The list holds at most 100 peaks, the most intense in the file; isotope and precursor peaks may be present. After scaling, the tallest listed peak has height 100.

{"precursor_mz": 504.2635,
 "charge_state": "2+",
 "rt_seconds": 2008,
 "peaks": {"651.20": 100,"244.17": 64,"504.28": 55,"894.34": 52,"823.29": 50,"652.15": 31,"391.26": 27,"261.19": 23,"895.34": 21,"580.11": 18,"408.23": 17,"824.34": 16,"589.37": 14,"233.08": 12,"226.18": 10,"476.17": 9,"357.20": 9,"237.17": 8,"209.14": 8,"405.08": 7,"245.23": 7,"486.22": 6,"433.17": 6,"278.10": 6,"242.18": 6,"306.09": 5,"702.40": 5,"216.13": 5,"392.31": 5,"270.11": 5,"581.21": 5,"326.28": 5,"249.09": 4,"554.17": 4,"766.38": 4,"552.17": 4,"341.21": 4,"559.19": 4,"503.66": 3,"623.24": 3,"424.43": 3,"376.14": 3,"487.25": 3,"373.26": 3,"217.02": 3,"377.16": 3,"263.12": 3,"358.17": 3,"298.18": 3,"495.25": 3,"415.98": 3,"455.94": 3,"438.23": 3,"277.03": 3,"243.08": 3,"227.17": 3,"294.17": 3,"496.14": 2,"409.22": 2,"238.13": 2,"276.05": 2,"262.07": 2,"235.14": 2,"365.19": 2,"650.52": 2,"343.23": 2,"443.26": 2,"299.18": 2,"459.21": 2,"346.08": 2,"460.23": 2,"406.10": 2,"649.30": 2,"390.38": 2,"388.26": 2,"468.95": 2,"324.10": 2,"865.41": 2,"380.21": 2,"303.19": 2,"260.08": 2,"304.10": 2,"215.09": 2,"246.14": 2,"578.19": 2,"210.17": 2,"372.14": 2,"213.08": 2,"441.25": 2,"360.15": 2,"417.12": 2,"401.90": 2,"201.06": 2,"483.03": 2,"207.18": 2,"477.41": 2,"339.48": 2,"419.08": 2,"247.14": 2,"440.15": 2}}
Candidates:
1. IAGDPYFPK - secure, 99%
Calculated mass: 1006.5124 Da
Mass error: +0.1 ppm
Matched intensity: 53%
Cleavages seen: 6 of 8
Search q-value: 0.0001
Protein: Uncharacterized protein YwqG (ywqG, P96719)
Position in protein: 39-47
Species: Bacillus subtilis
Precursor neutral mass: 1006.512 Da
Stretches of unproven order: P5-Y6, P8-K9
What each peak is: y2 (244.17) | y3 (391.26) | y5 (651.20) | y6 (766.38) | y7 (823.29) | y8 (894.34) | b3 (242.18) | b4 (357.20) | y2-H2O (226.18) | y3-H2O (373.26) | a6 (589.37) | b4 M+1 (358.17) | y3 M+1 (392.31) | y5 M+1 (652.15) | y7 M+1 (824.34) | y8 M+1 (895.34)

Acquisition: Biological source: Bacillus subtilis subsp. subtilis NCIB 3610 = ATCC 6051 = DSM 10. Cell pellets lysed in 6 M guanidine HCl with heating, methanol precipitation, reduction/alkylation (TCEP/CAA) in urea, overnight trypsin digestion, Strata-X desalting; peptides analysed by nanoLC-MS/MS on Orbitrap instruments. Conditions of this sample: strain: NCIB 3610; material: pellicle biofilm cells; time: 32 h. The digest was prepared with trypsin. Fragment ions were generated by HCD. Fragment tolerance: 0.5 m/z.